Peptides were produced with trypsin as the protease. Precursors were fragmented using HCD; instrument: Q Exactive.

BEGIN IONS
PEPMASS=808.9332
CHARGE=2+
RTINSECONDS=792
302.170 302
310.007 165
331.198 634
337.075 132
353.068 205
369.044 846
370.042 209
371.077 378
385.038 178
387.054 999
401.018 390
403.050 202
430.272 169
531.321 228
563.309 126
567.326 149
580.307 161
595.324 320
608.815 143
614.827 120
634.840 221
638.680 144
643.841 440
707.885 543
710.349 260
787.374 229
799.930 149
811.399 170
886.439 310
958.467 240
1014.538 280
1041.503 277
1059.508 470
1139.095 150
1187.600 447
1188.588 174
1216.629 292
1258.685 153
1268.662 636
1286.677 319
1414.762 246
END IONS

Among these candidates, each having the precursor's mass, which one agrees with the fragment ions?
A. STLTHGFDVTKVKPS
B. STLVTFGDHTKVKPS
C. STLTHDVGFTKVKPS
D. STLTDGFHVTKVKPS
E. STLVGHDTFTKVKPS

E, that is, STLVGHDTFTKVKPS.

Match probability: 99%
Peak identities:
302.170 → b3
331.198 → y3
430.272 → y4
567.326 → a6
580.307 → y10++
595.324 → b6
608.815 → y11++
634.840 → b12-H2O++
643.841 → b12++
707.885 → b13++
710.349 → b7
799.930 → prec-H2O++
811.399 → b8
958.467 → b9
1041.503 → b10-H2O
1059.508 → b10
1187.600 → b11
1216.629 → y11
1258.685 → a12
1268.662 → b12-H2O
1286.677 → b12
1414.762 → b13